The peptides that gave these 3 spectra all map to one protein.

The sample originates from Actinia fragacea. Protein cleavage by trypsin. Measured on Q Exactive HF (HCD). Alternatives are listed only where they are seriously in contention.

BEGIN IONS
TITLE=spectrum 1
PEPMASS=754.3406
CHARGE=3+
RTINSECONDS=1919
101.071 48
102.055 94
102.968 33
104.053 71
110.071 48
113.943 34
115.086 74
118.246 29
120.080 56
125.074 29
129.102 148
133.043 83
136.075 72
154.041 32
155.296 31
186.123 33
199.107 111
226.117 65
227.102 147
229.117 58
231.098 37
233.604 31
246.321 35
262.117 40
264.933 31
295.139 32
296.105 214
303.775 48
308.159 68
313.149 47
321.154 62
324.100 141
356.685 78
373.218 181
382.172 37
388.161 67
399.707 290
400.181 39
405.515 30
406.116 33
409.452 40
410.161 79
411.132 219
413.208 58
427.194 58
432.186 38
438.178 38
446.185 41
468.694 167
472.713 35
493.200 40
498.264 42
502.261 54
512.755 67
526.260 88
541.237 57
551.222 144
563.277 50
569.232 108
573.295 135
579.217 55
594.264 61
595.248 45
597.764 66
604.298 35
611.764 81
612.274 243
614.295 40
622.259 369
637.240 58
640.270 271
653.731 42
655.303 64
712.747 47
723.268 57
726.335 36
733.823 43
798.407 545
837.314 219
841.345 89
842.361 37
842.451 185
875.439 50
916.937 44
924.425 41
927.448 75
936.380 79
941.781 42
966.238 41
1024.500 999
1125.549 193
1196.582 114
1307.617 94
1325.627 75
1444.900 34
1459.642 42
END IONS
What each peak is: 373.218 y3+ | 502.261 y4+ | 573.295 y5+ | 798.407 y7+ | 399.707 y7++ | 927.448 y8+ | 1024.500 y9+ | 512.755 y9++ | 1125.549 y10+ | 563.277 y10++ | 1196.582 y11+ | 1325.627 y12+ | 324.100 b2+ | 411.132 b3+ | 579.217 b5+ | 723.268 b7+ | 837.314 b8+ | 936.380 b9+ | 1307.617 y12-H2O+ | 916.937 y18-H2O++ | 133.043 a1+ | 296.105 a2+ | 551.222 a5+ | 199.107 int. TP | 226.117 int. PQ | 227.102 int. PE | 229.117 int. VE | 313.149 int. SPAG | 427.194 int. PAGSN | 526.260 int. PAGSNV | 101.071 immonium Q | 102.055 immonium E | 136.075 immonium Y
Peptide: C[Carbamidomethyl]YSPAGSNVEATPEPQAEPTR (almost certain)

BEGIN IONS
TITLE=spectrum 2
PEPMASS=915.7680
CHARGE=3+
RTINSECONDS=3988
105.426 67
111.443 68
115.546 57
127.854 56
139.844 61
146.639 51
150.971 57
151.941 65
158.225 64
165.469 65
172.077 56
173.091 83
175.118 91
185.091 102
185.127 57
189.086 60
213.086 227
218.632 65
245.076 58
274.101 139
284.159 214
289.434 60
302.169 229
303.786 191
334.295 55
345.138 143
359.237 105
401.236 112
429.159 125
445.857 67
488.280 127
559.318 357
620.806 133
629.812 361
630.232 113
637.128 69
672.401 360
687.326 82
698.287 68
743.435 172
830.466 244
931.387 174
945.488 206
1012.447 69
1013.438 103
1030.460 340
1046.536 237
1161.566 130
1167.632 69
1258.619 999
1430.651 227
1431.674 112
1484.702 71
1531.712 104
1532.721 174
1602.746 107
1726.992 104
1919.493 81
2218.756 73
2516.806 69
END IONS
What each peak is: 175.118 y1+ | 359.237 y3+ | 488.280 y4+ | 559.318 y5+ | 672.401 y6+ | 743.435 y7+ | 830.466 y8+ | 945.488 y9+ | 1046.536 y10+ | 1161.566 y11+ | 1258.619 y12+ | 629.812 y12++ | 687.326 y13++ | 1430.651 y14+ | 1531.712 y15+ | 1602.746 y16+ | 189.086 b2+ | 302.169 b3+ | 401.236 b4+ | 931.387 b9+ | 1030.460 b10+ | 620.806 y12-H2O++ | 284.159 b3-H2O+ | 1012.447 b10-H2O+ | 1013.438 b10-NH3+ | 173.091 int. AT | 185.091 int. DP-CO | 185.127 int. IA | 213.086 int. DP | 245.076 int. DE | 274.101 int. TGD | 345.138 int. ATGD | 429.159 int. DPDT | 1532.721 y15+ M+1
Peptide: TSLVDEDGNVIATGDPDTDSAIAEAIR (almost certain)

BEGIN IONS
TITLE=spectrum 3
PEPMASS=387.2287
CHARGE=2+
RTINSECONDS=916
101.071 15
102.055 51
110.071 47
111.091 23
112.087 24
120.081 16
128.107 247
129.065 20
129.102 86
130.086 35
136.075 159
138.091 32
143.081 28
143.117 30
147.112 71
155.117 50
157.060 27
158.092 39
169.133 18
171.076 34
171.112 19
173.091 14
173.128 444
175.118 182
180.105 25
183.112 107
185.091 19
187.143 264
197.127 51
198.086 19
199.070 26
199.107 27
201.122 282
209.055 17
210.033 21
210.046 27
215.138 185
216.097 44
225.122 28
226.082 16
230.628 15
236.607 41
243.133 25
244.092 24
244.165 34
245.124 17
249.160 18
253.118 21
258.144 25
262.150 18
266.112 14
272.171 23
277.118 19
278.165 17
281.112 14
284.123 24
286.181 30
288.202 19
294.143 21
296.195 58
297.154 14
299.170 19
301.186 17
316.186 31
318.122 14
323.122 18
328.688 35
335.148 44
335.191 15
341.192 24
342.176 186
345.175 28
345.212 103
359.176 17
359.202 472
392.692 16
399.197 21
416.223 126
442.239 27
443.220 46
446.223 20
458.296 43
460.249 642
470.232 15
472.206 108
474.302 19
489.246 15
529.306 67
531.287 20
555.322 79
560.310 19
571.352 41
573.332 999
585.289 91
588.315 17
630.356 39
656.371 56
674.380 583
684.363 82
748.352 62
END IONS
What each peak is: 175.118 y1+ | 262.150 y2+ | 359.202 y3+ | 460.249 y4+ | 230.628 y4++ | 573.332 y5+ | 674.380 y6+ | 201.122 b2+ | 158.092 y1-NH3+ | 245.124 y2-NH3+ | 341.192 y3-H2O+ | 342.176 y3-NH3+ | 442.239 y4-H2O+ | 443.220 y4-NH3+ | 555.322 y5-H2O+ | 278.165 y5-H2O++ | 656.371 y6-H2O+ | 328.688 y6-H2O++ | 183.112 b2-H2O+ | 296.195 b3-H2O+ | 173.128 a2+ | 171.112 int. TP-CO | 185.091 int. PS | 187.143 int. TI-CO | 197.127 int. TI-H2O | 199.107 int. TP | 215.138 int. TI | 316.186 int. TIT | 112.087 immonium R-NH3
Peptide: VTITPSR (almost certain)

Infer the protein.
Band 4.1-like protein 1 (LOC116288924, A0A6P8HGD4, Actinia tenebrosa).

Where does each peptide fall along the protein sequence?
CYSPAGSNVEATPEPQAEPTR (647-667), VTITPSR (703-709), TSLVDEDGNVIATGDPDTDSAIAEAIR (888-914).

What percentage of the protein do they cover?
6% coverage, from 55 of 938 residues.